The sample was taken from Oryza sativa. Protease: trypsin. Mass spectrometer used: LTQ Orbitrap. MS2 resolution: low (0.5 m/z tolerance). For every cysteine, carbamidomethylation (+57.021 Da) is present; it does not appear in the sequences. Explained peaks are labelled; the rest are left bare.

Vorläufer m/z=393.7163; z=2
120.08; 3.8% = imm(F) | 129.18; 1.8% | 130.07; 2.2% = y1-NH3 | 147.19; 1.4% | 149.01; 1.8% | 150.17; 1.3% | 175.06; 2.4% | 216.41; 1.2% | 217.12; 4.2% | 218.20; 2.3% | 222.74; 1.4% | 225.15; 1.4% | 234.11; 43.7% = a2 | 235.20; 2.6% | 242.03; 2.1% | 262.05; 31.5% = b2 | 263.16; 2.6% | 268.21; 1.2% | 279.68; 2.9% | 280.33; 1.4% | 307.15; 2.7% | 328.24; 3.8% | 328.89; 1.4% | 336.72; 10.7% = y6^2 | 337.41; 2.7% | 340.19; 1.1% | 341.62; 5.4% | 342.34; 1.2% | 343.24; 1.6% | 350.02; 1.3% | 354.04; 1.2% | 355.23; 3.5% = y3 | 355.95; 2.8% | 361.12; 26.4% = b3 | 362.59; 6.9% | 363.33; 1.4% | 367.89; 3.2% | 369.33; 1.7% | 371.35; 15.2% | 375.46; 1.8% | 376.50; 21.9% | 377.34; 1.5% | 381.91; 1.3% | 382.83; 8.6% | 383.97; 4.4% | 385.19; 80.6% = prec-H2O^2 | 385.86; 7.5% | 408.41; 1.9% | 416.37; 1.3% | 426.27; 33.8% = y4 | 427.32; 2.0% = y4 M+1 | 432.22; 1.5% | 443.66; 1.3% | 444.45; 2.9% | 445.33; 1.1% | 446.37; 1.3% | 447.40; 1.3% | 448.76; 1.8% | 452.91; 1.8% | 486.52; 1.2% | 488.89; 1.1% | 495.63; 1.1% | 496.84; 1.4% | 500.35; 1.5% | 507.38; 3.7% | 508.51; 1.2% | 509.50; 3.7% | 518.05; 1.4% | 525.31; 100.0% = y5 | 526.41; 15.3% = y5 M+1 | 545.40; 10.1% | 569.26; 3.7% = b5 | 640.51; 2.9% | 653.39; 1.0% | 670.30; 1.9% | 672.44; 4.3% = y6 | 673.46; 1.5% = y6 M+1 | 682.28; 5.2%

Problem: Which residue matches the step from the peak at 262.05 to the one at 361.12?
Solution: That is a gap of 99.07, so it matches valine (V) (residue mass 99.07).

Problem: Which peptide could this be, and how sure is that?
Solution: NFVAHAK, probability 0.99